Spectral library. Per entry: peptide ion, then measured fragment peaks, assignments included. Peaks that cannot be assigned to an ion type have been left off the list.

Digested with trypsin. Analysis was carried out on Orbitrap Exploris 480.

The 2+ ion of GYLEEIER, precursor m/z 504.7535
    136.08 | 74 = immonium Y
    175.12 | 53 = y1+
    193.10 | 62 = a2+
    221.09 | 20 = b2+
    304.16 | 19 = y2+
    417.25 | 29 = y3+
    546.29 | 44 = y4+
    675.33 | 98 = y5+
    788.41 | 100 = y6+
ID confidence: firm, 99%

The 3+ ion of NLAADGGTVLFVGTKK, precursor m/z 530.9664
    115.09 | 14 = internal AA-CO
    120.08 | 36 = immonium F
    129.10 | 23 = y1-H2O+
    143.08 | 14 = internal AA
    147.11 | 9 = y1+
    183.11 | 22 = internal TV-H2O
    200.14 | 100 = a2+
    201.12 | 8 = internal TV
    228.13 | 31 = b2+
    299.17 | 11 = b3+
    433.28 | 38 = y4+
    679.41 | 71 = y6+
    792.50 | 95 = y7+
    891.57 | 42 = y8+
    992.61 | 19 = y9+
    1049.63 | 22 = y10+
    1088.64 | 11 = y11-H2O+
    1106.66 | 50 = y11+
    1203.67 | 17 = y12-H2O+
    1221.68 | 64 = y12+
    1292.72 | 27 = y13+
    1363.76 | 29 = y14+
ID confidence: firm, 99%